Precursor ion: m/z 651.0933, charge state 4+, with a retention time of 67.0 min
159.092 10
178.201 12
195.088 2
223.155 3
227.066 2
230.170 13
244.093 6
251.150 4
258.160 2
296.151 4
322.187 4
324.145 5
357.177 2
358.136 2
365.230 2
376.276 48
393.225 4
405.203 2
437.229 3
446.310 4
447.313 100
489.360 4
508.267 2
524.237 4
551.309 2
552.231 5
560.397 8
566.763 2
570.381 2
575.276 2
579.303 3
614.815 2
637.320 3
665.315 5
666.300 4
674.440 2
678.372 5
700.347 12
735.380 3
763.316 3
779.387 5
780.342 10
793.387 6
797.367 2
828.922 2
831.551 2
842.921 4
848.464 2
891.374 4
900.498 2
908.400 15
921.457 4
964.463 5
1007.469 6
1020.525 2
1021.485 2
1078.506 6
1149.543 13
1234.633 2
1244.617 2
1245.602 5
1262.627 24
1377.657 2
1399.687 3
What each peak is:
  159.092 W immonium
  195.088 internal GH
  223.155 internal HL-CO
  230.170 cleaved tag
  244.093 internal DQ
  251.150 internal HL
  296.151 internal HW-CO
  322.187 internal ALH
  324.145 internal HW
  357.177 internal LDQ
  358.136 internal QDN
  376.276 y1
  393.225 internal AALH
  437.229 internal LHW
  447.313 y2
  508.267 internal ALHW
  524.237 a5
  552.231 b5
  560.397 y3
  566.763 b11-NH3^2+
  575.276 b11^2+
  637.320 a6
  665.315 b6
  674.440 y4
  700.347 b13^2+
  763.316 b7-NH3
  780.342 b7
  793.387 b14^2+
  842.921 b15^2+
  891.374 b8-NH3
  900.498 y6-NH3
  908.400 b8
  964.463 b17^2+
  1007.469 b9
  1021.485 b18^2+
  1078.506 b10
  1149.543 b11
  1234.633 a12
  1244.617 b12-H2O
  1245.602 b12-NH3
  1262.627 b12
  1399.687 b13
Candidate peptides:
#1 GNWGHLDQVAALHWVQDNIAK[TMT6plex]: 0.99
Molecular formula: C115[13C]4H178N33[15N]O32
Error: -0.4 ppm
Share of listed intensity explained: 84%
Bond coverage: 15 of 20
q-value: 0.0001
Organism: Mus musculus
Precursor neutral mass: 2600.344 Da
Order taken from the database: G1-H5, Q16-D17

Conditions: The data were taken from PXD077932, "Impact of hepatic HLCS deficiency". The specimen is from Mus musculus. The sample: run type: fraction series; material: liver; genotype: Hlcs floxed; time: 24 h fasted; tmt mix: eGFP-injected control and iCre-injected Hlcs liver knockout; fraction: 5. The protease used was trypsin. Instrument = Orbitrap Fusion Lumos; fragmentation = HCD.